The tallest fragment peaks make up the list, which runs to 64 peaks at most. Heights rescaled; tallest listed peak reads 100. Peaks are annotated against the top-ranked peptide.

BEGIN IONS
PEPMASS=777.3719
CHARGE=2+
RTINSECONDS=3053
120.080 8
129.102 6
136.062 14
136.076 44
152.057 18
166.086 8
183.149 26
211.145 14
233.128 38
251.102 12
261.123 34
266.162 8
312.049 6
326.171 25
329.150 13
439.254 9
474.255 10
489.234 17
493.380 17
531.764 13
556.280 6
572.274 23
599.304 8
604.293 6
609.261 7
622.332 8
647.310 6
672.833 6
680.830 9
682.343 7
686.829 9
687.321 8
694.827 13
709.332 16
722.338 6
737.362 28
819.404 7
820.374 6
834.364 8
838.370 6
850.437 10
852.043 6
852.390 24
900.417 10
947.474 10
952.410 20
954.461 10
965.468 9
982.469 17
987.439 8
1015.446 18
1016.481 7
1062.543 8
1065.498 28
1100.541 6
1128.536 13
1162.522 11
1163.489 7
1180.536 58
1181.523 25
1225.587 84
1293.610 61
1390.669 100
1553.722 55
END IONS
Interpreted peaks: 166.086: y1 | 329.150: y2 | 572.274: y4 | 709.332: y5 | 838.370: y6 | 952.410: y7 | 1065.498: y8 | 1180.536: y9 | 1293.610: y10 | 647.310: y10^2 | 1390.669: y11 | 261.123: b2 | 489.234: b4 | 982.469: b8 | 1225.587: b10 | 694.827: b11^2 | 1162.522: y9-18 | 1163.489: y9-17 | 686.829: y11-18^2 | 687.321: y11-17^2 | 604.293: b10-18^2 | 233.128: a2 | 1553.722: prec | 183.149: internal-PI-28 | 211.145: internal-PI | 266.162: internal-HK | 326.171: internal-PID | 439.254: internal-PIDL | 682.343: internal-PIDLNE | 120.080: imm(F) | 136.076: imm(Y)
Plausible peptides: {"YPIDLNEHKDYF": 0.99}
Chemical formula: C73H100N16O22 | Matched intensity: 68% | Backbone bonds with an ion: 10 of 11 | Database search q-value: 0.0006 | Protein's organism: Homo sapiens | Observed mass: 1552.729 Da | Order not fixed by the main ion series: K9-D10

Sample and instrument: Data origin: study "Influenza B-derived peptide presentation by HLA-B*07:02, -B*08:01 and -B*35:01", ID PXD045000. Organism(s): Homo sapiens. Cryomilled cell lysis, HLA-I immunoaffinity purification with W6/32, acid elution, RP-HPLC fractionation pooled into 9 pools, iRT peptides spiked; DDA LC-MS/MS on Q Exactive Plus. Keep in mind that nobody digested this sample with a protease before measuring it.